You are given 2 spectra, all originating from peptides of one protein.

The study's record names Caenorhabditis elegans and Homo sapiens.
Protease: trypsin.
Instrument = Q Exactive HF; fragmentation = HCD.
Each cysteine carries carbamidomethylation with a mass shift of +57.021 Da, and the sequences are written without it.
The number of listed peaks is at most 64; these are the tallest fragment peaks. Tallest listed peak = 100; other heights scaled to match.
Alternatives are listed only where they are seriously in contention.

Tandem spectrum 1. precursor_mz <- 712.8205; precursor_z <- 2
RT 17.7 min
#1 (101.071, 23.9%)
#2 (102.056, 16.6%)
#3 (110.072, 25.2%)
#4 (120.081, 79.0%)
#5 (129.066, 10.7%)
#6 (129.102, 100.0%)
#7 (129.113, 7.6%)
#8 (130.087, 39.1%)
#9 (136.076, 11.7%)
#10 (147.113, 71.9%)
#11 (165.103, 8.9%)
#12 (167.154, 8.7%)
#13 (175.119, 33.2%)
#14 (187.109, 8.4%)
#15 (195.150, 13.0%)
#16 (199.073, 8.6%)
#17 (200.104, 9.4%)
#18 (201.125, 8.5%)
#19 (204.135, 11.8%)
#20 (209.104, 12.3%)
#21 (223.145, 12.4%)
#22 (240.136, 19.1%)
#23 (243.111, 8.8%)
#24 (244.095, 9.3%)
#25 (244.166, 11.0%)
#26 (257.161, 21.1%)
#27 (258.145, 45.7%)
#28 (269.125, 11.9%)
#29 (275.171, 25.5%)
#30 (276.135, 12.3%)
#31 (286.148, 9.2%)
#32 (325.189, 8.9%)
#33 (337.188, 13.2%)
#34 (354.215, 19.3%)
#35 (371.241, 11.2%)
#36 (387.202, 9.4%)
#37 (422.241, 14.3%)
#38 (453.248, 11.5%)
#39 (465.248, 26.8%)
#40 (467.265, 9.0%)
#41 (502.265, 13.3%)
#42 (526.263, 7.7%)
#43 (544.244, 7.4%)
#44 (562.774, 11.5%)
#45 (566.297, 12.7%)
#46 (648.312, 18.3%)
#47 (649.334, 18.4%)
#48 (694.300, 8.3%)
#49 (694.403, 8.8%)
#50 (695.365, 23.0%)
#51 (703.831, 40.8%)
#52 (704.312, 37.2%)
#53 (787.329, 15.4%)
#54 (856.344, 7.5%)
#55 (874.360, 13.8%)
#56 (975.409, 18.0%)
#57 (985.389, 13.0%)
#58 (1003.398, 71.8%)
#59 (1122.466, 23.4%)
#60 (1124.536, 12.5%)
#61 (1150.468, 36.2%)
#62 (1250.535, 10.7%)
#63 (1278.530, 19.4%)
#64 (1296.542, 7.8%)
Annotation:
147.113	y1 +K
275.171	y2 +Q
422.241	y3 +F
286.148	b2 +ER
544.244	b4 +EE
787.329	b6 +NE
874.360	b7 +S
1003.398	b8 +E
1150.468	b9 +F
1278.530	b10 +Q
129.102	y1-18
130.087	y1-17
257.161	y2-18
258.145	y2-17
1122.466	y9-17
269.125	b2-17
856.344	b7-18
985.389	b8-18
102.056	a1
387.202	a3
975.409	a8
1250.535	a10
704.312	parent-17^2
244.095	int EN
276.135	int FQ
101.071	immonium Q
120.081	immonium F
129.113	immonium R
ID: EREENESEFQK - very strong, 99%

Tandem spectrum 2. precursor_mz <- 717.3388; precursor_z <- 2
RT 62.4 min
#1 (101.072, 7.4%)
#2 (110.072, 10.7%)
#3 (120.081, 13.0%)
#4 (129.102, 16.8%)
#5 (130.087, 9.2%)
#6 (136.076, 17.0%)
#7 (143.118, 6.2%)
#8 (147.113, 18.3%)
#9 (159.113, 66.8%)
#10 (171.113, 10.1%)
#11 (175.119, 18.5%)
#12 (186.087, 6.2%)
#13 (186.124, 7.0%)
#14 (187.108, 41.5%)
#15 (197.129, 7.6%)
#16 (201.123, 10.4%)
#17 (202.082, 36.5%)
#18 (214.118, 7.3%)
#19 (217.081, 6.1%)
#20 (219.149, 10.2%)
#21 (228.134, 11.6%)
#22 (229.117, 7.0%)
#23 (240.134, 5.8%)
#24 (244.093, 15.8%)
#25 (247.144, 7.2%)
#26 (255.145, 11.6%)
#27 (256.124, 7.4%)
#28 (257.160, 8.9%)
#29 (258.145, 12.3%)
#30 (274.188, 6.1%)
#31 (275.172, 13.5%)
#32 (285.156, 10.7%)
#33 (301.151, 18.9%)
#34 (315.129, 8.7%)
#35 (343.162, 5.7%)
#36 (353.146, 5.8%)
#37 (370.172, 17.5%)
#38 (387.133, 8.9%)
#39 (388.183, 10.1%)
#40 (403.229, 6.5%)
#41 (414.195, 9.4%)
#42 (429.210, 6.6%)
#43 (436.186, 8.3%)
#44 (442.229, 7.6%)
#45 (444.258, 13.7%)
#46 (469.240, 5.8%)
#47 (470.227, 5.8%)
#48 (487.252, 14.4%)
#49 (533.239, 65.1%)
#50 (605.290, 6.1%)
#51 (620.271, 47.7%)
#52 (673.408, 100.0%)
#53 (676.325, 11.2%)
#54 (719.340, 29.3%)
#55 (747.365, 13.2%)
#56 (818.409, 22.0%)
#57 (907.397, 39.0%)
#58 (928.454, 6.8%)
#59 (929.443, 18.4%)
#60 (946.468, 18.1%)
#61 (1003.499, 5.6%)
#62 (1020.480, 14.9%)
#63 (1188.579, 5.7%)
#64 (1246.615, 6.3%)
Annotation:
175.119	y1 +R
274.188	y2 +V
403.229	y3 +E
605.290	y5 +SD
676.325	y6 +A
747.365	y7 +A
907.397	y8 +C
1020.480	y9 +I
171.113	b2 +VA
285.156	b3 +N
414.195	b4 +E
143.118	a2
257.160	a3
ID: VANEICAASDEVR - very strong, 99%

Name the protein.
Inositol 1,4,5-trisphosphate receptor itr-1 (itr-1, Q9Y0A1, Caenorhabditis elegans).